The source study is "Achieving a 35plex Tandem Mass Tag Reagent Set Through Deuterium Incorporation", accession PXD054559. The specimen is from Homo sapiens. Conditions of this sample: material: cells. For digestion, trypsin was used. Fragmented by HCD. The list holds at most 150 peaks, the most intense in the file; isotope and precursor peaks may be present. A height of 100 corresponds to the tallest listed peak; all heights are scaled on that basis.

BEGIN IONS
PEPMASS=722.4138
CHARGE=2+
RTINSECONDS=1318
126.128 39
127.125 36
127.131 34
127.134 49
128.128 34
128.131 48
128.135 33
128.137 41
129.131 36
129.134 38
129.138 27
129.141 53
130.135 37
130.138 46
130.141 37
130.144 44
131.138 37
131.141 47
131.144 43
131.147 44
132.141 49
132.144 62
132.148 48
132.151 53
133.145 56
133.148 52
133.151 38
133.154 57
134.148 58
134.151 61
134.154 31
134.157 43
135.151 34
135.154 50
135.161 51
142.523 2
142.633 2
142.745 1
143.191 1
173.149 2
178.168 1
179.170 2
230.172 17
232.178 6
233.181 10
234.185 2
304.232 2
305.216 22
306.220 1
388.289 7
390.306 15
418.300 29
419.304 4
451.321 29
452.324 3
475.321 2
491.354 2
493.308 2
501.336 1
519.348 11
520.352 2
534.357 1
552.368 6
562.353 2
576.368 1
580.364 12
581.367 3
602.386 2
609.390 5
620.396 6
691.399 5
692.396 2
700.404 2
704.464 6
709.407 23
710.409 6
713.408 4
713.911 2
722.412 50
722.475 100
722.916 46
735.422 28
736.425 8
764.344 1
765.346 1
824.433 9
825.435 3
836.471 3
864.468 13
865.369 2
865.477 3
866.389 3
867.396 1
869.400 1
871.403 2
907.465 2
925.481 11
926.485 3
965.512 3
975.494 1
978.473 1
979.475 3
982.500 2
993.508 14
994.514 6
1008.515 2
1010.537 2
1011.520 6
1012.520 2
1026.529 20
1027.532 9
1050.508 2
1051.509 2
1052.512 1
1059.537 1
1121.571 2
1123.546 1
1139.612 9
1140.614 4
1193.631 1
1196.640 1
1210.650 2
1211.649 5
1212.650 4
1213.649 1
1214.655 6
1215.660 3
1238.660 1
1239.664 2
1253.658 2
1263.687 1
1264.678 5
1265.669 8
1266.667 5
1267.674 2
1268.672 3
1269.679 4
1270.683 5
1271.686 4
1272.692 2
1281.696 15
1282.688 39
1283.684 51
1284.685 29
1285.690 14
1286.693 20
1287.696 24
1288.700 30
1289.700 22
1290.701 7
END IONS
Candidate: [+304.2071]-LTTDEEK[+304.2071] (99%)
Precursor error: +1.2 ppm
Share of listed intensity explained: 78%
Backbone bonds with an ion: 6 of 6
From protein: Ribosomal oxygenase 2 (RIOX2, Q8IUF8)
Order taken from the database: none
Matched peaks:
126.128  reporter
127.125  reporter
127.131  reporter
127.134  reporter
128.128  reporter
128.131  reporter
128.135  reporter
128.137  reporter
129.131  reporter
129.134  reporter
129.138  reporter
129.141  reporter
130.135  reporter
130.138  reporter
130.141  reporter
130.144  reporter
131.138  reporter
131.141  reporter
131.144  reporter
131.147  reporter
132.141  reporter
132.144  reporter
132.148  reporter
132.151  reporter
133.145  reporter
133.148  reporter
133.151  reporter
133.154  reporter
134.148  reporter
134.151  reporter
134.154  reporter
134.157  reporter
135.151  reporter
135.154  reporter
135.161  reporter
305.216  cleaved tag
306.220  cleaved tag iso1
390.306  a1
418.300  b1
419.304  b1 iso1
451.321  y1
452.324  y1 iso1
491.354  a2
501.336  b2-H2O
519.348  b2
520.352  b2 iso1
562.353  y2-H2O
580.364  y2
581.367  y2 iso1
602.386  b3-H2O
620.396  b3
691.399  y3-H2O
692.396  y3-H2O iso1
709.407  y3
710.409  y3 iso1
713.408  precursor-H2O++
713.911  precursor-H2O++ iso1
722.412  precursor++
722.916  precursor++ iso1
735.422  b4
736.425  b4 iso1
824.433  y4
825.435  y4 iso1
836.471  a5
864.468  b5
865.477  b5 iso1
907.465  y5-H2O
925.481  y5
926.485  y5 iso1
965.512  a6
975.494  b6-H2O
993.508  b6
994.514  b6 iso1
1008.515  y6-H2O
1026.529  y6
1027.532  y6 iso1